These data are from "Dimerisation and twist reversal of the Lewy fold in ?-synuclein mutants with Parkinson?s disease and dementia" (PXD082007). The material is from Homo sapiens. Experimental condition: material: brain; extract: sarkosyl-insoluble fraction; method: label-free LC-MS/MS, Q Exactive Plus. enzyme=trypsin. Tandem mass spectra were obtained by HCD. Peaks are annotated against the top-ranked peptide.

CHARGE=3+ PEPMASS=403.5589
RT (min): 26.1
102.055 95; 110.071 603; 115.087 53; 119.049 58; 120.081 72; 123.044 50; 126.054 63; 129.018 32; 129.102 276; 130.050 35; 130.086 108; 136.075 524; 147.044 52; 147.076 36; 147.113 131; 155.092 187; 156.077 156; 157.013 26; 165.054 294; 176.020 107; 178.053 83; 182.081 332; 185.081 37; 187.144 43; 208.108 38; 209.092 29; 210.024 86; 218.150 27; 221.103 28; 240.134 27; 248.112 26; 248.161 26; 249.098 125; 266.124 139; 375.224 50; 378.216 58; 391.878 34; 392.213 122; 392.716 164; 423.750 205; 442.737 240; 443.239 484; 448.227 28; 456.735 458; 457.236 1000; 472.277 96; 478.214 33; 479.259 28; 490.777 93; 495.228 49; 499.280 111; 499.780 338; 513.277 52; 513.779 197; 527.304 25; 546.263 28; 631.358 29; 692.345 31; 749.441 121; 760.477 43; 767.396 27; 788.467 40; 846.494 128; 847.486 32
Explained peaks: 110.071 immonium H | 156.077 y1 | 248.112 b2-H2O | 249.098 b2-NH3 | 266.124 b2 | 375.224 y6^2 | 423.750 y7^2 | 472.277 y8^2 | 527.304 b9^2 | 749.441 y6 | 846.494 y7
Best match: HQPPPIRNLH (prob. 70%); else none of these (prob. 30%)
Observed mass: 1207.655 Da